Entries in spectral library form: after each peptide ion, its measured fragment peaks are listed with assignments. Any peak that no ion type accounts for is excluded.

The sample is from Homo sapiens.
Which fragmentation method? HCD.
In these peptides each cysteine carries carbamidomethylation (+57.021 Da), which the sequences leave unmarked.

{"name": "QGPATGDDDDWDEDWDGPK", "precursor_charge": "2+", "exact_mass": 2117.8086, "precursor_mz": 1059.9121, "peaks": [[129.103, 88, "y1-H2O"], [168.078, 77, "b2-H2O"], [244.167, 94, "y2"], [266.114, 635, "b3-NH3"], [301.188, 1000, "y3"], [337.151, 182, "b4-NH3"], [438.199, 443, "b5-NH3"], [602.292, 622, "y5"], [717.317, 197, "y6"], [846.364, 416, "y7"], [883.327, 152, "y15 2+"], [958.863, 139, "y17-NH3 2+"], [961.390, 637, "y8"], [967.370, 499, "y17 2+"], [1050.910, 929, "prec-H2O 2+"], [1147.470, 387, "y9"], [1492.551, 355, "y12"], [1664.594, 622, "y14"]]}
P(correct): 0.99

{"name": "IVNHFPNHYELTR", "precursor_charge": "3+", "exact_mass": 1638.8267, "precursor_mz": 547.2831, "peaks": [[110.072, 618, "imm H"], [120.082, 541, "imm F"], [136.076, 148, "imm Y"], [175.119, 322, "y1"], [185.166, 579, "a2"], [187.144, 111, "int(LT-CO)"], [213.160, 167, "b2"], [215.140, 135, "int(LT)"], [252.109, 459, "int(NH)"], [257.140, 132, "int(HF-CO)"], [285.133, 299, "int(HF)"], [310.176, 97, "b3-NH3"], [389.251, 143, "y3"], [399.179, 321, "int(NHF)"], [409.711, 191, "y6 2+"], [476.567, 440, "y11 3+"], [506.752, 117, "y8-NH3 2+"], [509.585, 108, "y12 3+"], [509.921, 149, "y12 3+ M+1"], [515.261, 335, "y8 2+"], [518.292, 397, "y4"], [580.278, 109, "y9-NH3 2+"], [588.794, 450, "y9 2+"], [611.332, 106, "b5"], [657.330, 173, "y10 2+"], [681.360, 525, "y5"], [714.341, 106, "y11 2+"], [755.378, 164, "y12-NH3 2+"], [763.888, 111, "y12 2+"], [764.384, 142, "y12 2+ M+1"], [818.411, 106, "y6"], [1029.520, 1000, "y8"]]}
P(correct): 0.99